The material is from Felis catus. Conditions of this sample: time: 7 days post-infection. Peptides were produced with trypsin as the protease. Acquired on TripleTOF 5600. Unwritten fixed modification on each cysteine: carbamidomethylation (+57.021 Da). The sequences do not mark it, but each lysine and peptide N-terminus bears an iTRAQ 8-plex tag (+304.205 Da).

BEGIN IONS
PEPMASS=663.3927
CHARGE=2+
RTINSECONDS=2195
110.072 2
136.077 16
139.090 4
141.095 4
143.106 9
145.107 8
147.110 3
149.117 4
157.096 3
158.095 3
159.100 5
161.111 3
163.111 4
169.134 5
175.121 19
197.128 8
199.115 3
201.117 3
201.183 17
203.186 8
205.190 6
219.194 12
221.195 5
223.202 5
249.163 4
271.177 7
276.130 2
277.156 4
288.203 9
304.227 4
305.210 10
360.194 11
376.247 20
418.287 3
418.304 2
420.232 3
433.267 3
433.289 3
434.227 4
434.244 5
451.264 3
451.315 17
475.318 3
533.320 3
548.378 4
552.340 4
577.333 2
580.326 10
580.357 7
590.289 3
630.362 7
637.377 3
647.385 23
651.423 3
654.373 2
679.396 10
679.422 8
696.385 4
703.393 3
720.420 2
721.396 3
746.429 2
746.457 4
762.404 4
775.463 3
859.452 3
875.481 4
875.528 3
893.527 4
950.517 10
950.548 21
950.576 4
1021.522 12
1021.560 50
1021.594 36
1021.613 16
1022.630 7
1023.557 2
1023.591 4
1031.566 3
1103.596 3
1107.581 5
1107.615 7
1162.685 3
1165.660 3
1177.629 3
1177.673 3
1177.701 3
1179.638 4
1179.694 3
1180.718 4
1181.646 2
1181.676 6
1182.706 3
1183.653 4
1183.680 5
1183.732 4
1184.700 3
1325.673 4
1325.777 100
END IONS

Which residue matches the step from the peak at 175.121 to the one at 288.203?
A gap of 113.082 fits leucine or isoleucine (L/I), residue mass 113.084.

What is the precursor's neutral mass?
Multiplying (m/z − 1.00728) by 2 gives a neutral mass of 1324.771 Da.

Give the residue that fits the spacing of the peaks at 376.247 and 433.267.
Between the peaks lies a gap of 57.020, matching glycine (G), for which the residue mass is 57.021.

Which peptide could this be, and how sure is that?
AGFVPVYLR, probability 0.99

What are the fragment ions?
imm Y at 136.077 | y1-NH3 at 158.095 | y1 at 175.121 | y2-NH3 at 271.177 | y2 at 288.203 | tag ion at 305.210 | internal-PVY at 360.194 | b1 at 376.247 | b2 at 433.267 | y3-NH3 at 434.244 | y3 at 451.264 | a3 at 552.340 | y5-NH3 at 630.362 | y5 at 647.385 | b4 at 679.396 | y6 at 746.457 | b6 at 875.528 | y7 at 893.527 | y8 at 950.548

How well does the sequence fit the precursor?
Computed m/z 663.3978, giving -7.7 ppm error.